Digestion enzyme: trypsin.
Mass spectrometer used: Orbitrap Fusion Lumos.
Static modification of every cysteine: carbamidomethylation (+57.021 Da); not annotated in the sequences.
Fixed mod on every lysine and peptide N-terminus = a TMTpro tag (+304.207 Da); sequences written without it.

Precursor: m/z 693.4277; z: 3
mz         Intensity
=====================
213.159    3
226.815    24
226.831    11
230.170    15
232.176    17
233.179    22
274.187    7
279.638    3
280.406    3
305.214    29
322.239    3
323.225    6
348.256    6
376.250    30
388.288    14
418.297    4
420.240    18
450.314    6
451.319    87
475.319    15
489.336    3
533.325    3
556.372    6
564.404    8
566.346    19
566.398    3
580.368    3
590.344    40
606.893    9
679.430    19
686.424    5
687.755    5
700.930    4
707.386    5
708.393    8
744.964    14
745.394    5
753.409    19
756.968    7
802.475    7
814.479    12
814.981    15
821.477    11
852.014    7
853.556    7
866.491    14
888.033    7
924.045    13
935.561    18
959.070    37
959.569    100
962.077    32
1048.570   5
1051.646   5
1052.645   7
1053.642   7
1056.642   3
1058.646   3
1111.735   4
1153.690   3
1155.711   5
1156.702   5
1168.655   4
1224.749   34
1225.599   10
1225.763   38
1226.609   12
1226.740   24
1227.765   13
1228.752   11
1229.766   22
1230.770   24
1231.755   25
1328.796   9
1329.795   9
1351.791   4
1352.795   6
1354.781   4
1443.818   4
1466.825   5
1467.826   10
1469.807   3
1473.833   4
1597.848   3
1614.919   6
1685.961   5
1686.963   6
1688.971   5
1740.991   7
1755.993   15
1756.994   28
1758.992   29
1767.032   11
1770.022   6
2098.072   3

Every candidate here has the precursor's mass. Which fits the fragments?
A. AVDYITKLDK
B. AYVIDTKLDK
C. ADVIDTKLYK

Candidate A. Matched fragment ions of the b and y series: 16 for A, 11 for B and 7 for C.

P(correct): 99%
Peak assignments:
305.21,whole tag
348.26,a1
376.25,b1
451.32,y1
475.32,b2
556.37,y4(2+)
566.35,y2
590.34,b3
606.89,y5(2+)
679.43,y3
687.76,precursor-NH3(3+)
744.96,y7(2+)
753.41,b4
756.97,b8(2+)
802.48,y8(2+)
814.48,b9(2+)
814.98,b9(2+) isotope
852.01,y9(2+)
866.49,b5
1111.74,y4